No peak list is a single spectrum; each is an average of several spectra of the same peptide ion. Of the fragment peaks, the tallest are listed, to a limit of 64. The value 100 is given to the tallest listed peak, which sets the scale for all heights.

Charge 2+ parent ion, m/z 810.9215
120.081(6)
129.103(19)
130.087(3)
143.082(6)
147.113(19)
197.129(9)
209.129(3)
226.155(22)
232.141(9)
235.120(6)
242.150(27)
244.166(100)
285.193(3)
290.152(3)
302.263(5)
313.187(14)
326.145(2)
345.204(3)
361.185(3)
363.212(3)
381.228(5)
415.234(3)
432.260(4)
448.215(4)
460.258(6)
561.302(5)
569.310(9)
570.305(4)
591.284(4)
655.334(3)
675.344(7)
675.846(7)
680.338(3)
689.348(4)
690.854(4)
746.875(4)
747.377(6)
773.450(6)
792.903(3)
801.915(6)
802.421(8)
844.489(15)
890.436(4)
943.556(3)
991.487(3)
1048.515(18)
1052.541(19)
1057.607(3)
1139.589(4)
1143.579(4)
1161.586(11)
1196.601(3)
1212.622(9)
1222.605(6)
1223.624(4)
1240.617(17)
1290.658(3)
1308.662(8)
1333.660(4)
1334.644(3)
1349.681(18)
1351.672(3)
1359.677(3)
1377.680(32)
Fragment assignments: 147.113 y(1) +K | 244.166 y(2) +P | 381.228 y(3) +H | 569.310 y(5) +ST | 890.436 y(8) +AID(+21.98) | 991.487 y(9) +T | 1048.515 y(10) +G | 1161.586 y(11) +L | 1308.662 y(12) +F | 143.082 b(2) +AA | 242.150 b(3) +V | 313.187 b(4) +A | 460.258 b(5) +F | 1052.541 b(11) | 1139.589 b(12) +S | 1240.617 b(13) +T | 1377.680 b(14) +H | 689.348 b(14)++ | 129.103 y(1)-H2O | 130.087 y(1)-NH3 | 226.155 y(2)-H2O | 363.212 y(3)-H2O | 1143.579 y(11)-H2O | 1290.658 y(12)-H2O | 1222.605 b(13)-H2O | 1359.677 b(14)-H2O | 680.338 b(14)-H2O++ | 285.193 a(4) | 432.260 a(5) | 1212.622 a(13) | 1349.681 a(14) | 801.915 parent-H2O++ | 235.120 internal HP | 326.145 internal STH | 120.081 immonium F | 570.305 y(5) isotope | 802.421 parent-H2O++ isotope | 1223.624 b(13)-H2O isotope
Top hit: AAVAFLGTAIDSTHPK with a sodium ion in place of a proton (+21.982 Da) (unlocalised) (confidence 0.99)

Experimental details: The sample under study is from Escherichia coli. How were the ions fragmented? By HCD.